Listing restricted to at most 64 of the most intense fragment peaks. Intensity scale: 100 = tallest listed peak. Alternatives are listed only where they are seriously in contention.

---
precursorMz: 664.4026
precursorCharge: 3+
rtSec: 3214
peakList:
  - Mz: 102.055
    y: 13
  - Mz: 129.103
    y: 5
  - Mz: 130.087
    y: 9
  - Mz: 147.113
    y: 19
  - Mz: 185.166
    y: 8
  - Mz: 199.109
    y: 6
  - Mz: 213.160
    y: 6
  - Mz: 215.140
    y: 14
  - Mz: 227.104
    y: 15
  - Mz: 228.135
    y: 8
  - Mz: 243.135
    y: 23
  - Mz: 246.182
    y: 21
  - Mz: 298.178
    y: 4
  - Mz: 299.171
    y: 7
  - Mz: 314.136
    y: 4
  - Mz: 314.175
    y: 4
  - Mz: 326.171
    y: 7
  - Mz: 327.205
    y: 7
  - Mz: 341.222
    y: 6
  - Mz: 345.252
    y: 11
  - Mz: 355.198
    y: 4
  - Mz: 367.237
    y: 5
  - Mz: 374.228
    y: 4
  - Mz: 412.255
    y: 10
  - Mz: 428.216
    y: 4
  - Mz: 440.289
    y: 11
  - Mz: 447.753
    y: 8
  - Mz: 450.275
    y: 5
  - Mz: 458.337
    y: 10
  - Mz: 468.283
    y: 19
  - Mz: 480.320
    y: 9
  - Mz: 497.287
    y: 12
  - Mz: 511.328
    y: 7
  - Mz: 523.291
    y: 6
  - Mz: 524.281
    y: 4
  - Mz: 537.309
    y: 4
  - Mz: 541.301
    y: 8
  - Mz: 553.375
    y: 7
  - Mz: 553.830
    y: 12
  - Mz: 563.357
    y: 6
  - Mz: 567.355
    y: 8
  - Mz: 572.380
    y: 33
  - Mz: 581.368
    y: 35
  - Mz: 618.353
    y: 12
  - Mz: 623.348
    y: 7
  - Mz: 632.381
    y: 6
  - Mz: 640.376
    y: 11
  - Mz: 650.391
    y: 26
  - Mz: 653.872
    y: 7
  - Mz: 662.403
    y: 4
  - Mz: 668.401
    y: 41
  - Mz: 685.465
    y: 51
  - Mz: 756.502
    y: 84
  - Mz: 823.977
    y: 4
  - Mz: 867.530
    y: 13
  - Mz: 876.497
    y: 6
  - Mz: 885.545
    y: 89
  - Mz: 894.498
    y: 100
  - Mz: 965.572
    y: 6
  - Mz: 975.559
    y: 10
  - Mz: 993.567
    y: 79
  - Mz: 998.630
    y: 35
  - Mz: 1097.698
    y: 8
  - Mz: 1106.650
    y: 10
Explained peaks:
894.50	b9
885.55	y8
756.50	y7
993.57	b10
685.47	y6
668.40	b7
998.63	y9
581.37	b6
572.38	y5
650.39	b7-H2O
243.14	internal-LE
246.18	y2
468.28	b5
147.11	y1
227.10	internal-PE
215.14	internal-LE-CO
867.53	y8-H2O
102.06	immonium E
440.29	a5
345.25	y3
975.56	b10-H2O
458.34	y4
1106.65	b11
412.26	internal-ALNL
480.32	internal-PVGLI
130.09	y1-NH3
1097.70	y10
567.36	internal-PVGLIS
228.14	internal-LN
185.17	internal-VL-CO
326.17	internal-PEV
553.38	a6
299.17	internal-ALN
327.21	a4
213.16	internal-VL
341.22	internal-LNL
563.36	b6-H2O
199.11	b2
965.57	a10
367.24	internal-PVGL
450.28	b5-H2O
129.10	y1-H2O
355.20	b4
314.18	internal-LEA
314.14	internal-SPE
298.18	b3
428.22	internal-EALN
662.40	y12++
Proposed peptides:
  TPVGLISPEVLEALNLVVK - high, 95%
Modifications: none; Elemental formula: C92H159N21O27; Matched intensity: 89%; Neutral mass: 1990.186 Da

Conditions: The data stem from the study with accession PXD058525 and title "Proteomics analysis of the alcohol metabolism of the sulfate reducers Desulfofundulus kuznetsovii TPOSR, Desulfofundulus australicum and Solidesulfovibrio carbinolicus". Recorded for this sample: material: cells; genotype: wild type; treatment: electron donor: ethanol; dose: 20 mM; medium: sulfate basal medium with cobalt and vitamin B12; time: mid-exponential phase. Protease for the digest: trypsin. Instrument used: Orbitrap Exploris 480. Fragmentation used: HCD.